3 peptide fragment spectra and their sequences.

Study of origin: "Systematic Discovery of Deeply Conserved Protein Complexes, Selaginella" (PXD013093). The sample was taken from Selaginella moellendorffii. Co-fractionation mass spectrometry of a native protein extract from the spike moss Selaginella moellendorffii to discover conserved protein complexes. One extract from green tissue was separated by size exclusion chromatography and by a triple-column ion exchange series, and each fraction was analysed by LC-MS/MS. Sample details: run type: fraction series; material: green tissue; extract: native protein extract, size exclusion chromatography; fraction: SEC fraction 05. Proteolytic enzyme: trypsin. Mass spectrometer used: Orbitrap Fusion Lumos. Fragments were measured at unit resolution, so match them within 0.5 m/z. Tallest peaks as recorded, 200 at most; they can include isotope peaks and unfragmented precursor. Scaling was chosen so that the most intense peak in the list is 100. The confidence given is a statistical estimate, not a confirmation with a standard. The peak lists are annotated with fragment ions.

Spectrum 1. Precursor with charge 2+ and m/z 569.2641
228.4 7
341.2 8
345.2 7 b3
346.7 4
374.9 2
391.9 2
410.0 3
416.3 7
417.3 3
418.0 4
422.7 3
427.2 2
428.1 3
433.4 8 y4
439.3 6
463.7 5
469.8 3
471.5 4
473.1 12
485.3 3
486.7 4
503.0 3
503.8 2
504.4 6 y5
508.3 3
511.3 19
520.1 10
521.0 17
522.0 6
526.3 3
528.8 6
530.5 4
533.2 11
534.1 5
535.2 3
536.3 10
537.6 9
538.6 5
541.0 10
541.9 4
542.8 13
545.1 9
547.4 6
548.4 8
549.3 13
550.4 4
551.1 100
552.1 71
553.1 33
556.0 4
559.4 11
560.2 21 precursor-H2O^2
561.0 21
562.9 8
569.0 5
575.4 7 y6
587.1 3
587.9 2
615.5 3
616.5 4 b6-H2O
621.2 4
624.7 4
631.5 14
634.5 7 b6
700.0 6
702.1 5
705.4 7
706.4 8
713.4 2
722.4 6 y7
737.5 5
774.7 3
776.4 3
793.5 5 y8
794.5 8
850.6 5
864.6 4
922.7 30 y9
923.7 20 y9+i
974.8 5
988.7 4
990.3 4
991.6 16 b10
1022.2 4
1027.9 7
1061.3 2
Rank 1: SQEAM[Oxidation]AASAQK 0.99
Neutral mass: 1136.514 Da
Order not shown by the fragments: S1-Q2, S8-Q10

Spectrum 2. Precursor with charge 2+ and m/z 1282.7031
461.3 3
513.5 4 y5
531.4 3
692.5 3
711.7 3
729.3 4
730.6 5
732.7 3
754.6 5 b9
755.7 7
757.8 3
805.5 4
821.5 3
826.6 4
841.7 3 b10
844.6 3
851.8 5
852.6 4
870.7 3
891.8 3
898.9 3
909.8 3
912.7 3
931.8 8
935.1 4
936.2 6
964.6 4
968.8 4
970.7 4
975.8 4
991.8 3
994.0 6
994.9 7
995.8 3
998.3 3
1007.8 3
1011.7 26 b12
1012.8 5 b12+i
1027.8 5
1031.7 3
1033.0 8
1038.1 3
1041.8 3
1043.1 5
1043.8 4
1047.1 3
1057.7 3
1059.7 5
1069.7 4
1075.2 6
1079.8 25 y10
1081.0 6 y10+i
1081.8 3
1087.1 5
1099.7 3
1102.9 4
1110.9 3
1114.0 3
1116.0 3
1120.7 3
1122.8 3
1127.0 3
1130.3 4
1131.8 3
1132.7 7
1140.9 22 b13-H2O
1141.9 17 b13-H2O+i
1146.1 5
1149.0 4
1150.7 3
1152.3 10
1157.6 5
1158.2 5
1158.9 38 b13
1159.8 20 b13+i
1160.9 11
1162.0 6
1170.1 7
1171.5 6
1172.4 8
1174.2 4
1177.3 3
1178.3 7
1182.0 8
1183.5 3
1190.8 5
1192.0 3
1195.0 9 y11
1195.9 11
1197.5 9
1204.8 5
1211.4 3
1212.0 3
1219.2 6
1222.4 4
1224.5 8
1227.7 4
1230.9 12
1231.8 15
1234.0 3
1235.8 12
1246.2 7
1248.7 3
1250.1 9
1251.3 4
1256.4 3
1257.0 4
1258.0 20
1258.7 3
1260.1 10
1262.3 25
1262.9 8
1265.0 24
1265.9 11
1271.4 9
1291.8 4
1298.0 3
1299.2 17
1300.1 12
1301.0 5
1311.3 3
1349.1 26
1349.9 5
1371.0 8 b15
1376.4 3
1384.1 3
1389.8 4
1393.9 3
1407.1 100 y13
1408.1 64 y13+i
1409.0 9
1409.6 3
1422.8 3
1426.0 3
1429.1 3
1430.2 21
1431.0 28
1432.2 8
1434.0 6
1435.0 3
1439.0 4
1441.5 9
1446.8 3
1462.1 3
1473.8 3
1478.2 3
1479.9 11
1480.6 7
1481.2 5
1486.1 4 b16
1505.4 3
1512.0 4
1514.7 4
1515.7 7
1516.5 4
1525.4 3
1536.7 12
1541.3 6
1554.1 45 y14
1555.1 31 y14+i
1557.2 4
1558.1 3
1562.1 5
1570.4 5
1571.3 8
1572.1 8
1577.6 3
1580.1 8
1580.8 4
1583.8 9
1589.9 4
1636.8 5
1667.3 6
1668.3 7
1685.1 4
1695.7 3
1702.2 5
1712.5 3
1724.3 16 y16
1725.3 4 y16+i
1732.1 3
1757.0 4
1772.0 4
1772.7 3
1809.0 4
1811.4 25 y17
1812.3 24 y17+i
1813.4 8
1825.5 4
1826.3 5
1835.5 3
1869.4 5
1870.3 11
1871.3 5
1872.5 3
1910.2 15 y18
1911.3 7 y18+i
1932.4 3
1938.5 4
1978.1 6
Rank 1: SGGLLGGIVSGLFPDDPLELNPVLGK 0.90
Neutral mass: 2563.392 Da
Order not shown by the fragments: S1-I8, G11-L12, P14-D15, P17-N21, P22-K26

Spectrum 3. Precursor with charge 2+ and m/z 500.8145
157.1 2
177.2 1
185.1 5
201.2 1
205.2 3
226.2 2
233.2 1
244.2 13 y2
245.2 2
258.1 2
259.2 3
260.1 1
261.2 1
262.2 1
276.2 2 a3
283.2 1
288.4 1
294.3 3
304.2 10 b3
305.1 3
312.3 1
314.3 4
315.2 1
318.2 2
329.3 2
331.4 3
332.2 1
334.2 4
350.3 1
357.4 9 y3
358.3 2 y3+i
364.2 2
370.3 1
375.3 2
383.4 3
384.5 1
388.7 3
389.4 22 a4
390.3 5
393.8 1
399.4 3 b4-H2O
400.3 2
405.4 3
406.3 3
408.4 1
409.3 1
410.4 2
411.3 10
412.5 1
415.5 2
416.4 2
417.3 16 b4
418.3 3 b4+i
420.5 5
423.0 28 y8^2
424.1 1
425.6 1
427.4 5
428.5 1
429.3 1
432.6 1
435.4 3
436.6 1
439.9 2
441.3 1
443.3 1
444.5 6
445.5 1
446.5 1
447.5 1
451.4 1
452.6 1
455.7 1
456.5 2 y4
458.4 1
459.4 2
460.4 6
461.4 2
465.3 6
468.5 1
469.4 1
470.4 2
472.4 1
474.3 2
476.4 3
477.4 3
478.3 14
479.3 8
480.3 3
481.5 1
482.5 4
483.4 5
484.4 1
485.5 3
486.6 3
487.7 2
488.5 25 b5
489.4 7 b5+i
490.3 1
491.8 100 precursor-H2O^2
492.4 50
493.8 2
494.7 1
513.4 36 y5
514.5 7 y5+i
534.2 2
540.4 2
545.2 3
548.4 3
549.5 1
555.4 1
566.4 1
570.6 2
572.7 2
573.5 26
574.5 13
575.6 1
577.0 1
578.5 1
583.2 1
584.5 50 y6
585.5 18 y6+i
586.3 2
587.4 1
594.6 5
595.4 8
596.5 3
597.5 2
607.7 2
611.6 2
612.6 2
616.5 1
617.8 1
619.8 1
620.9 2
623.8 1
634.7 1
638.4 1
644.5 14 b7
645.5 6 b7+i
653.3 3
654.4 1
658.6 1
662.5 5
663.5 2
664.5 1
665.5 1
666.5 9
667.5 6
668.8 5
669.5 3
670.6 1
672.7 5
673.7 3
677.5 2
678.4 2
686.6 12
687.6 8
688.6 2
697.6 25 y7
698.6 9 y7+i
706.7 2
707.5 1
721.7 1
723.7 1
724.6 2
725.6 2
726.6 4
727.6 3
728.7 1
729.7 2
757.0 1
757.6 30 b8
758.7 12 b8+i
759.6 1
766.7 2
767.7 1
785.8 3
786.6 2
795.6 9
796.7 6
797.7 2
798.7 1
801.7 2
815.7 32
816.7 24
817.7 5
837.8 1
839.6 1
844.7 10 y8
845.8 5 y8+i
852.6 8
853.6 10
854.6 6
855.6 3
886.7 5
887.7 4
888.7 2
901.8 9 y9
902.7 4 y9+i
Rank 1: VGFIAGVIPK 0.99
Neutral mass: 999.614 Da
Order not shown by the fragments: P9-K10